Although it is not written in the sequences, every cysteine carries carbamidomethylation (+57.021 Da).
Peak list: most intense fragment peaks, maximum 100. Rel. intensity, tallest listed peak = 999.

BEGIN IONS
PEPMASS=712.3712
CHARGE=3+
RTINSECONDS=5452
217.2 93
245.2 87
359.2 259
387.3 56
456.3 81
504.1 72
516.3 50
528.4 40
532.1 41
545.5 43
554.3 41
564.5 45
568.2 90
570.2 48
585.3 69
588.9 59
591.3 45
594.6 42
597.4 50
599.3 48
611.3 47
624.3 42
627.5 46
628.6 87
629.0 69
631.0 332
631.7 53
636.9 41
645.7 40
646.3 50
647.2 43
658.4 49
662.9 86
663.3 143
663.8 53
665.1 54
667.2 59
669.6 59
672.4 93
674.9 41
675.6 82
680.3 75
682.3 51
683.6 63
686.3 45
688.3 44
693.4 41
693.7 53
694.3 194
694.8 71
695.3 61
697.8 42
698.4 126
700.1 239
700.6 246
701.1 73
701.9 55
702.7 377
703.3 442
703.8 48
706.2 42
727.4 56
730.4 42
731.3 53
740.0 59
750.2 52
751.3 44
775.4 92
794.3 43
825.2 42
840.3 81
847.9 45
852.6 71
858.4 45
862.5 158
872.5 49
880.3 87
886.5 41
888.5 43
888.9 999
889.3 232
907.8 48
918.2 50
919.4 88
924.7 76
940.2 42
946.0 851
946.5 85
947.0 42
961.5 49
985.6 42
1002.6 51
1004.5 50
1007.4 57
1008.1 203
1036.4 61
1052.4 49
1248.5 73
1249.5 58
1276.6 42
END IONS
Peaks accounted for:
m/z 888.9: b16++ or y16++
m/z 946.0: y17++
m/z 631.0: y17+++
m/z 359.2: y3 or b3
m/z 698.4: y6
m/z 217.2: a2
m/z 568.2: y5-NH3
m/z 245.2: b2
m/z 662.9: b12++
m/z 840.3: b15++ or y15++
m/z 456.3: y4 or b4
m/z 585.3: y5
m/z 740.0: y13++
m/z 1002.6: y18++
m/z 570.2: b5
Leading candidate: MLNPNSLTVCHGLIEPALR - near certain, 99%
Modifications: only the fixed ones
Elemental formula: C92H155N27O27S2
Monoisotopic mass: 2134.1027 Da
Error: -5.1 ppm
Backbone bonds with an ion: 7 of 18
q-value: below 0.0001
Residues whose order the peaks leave open: N3-N5, L7-G12, E15-R19

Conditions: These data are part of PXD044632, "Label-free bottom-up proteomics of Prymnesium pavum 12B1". Derived from Prymnesium parvum. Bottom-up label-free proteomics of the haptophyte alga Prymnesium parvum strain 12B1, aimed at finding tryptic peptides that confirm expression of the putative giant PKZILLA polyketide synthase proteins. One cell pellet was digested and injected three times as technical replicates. Conditions of this sample: strain: 12B1; material: lyophilized cell pellet; extract: tryptic peptides (urea/SDS lysate). Protease used: trypsin. Setup: Orbitrap Fusion, CID. Fragment tolerance: 0.5 m/z.